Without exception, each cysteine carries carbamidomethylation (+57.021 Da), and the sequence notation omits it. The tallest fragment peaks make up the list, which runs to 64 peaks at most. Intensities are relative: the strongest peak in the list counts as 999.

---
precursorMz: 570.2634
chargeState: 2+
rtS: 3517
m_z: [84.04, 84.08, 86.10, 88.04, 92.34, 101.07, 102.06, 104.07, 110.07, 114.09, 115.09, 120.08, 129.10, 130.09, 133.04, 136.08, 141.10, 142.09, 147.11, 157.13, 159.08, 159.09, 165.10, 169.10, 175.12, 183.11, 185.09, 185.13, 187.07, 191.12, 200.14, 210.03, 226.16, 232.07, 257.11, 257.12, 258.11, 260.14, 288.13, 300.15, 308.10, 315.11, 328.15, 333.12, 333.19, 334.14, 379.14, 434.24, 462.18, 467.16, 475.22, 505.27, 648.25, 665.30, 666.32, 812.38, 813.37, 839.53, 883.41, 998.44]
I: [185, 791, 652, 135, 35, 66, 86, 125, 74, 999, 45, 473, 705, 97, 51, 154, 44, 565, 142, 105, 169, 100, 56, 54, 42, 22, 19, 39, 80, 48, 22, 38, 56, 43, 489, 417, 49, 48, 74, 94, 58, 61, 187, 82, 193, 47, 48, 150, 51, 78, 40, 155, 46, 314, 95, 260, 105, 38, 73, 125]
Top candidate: [Acetyl]-VDAFCATWK (prob. 99%)
Chemical formula: C52H74N12O15S
Monoisotopic mass: 1138.5117 Da
Matched intensity: 68%
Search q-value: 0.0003
Source protein: Fatty acid-binding protein, brain (Fabp7, P51880)
Annotation: immonium K-17 at 84.08 | immonium D at 88.04 | a1 at 114.09 | immonium F at 120.08 | y1-18 at 129.10 | y1-17 at 130.09 | immonium C(cam) at 133.04 | b1 at 142.09 | y1 at 147.11 | int(DA-28) at 159.08 | immonium W at 159.09 | int(DA) at 187.07 | int(CA) at 232.07 | b2 at 257.11 | int(TW-28) at 260.14 | int(TW) at 288.13 | a3 at 300.15 | int(FC) at 308.10 | int(CAT-18) at 315.11 | b3 at 328.15 | int(CAT) at 333.12 | y2 at 333.19 | int(DAF) at 334.14 | int(AFC) at 379.14 | y3 at 434.24 | b4 at 475.22 | y4 at 505.27 | y5 at 665.30 | y7 at 883.41 | y8 at 998.44

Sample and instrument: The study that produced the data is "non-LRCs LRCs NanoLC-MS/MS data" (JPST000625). Taxonomy: Mus musculus. Sample details: material: neural progenitor cells (CD133+CD24–), lateral ganglionic eminence; genotype: Tet-on H2B-GFP transgenic; treatment: doxycycline pulse at E9.5; time: embryonic day 17.5. Proteolysis was carried out with trypsin. Acquisition instrument: Q Exactive.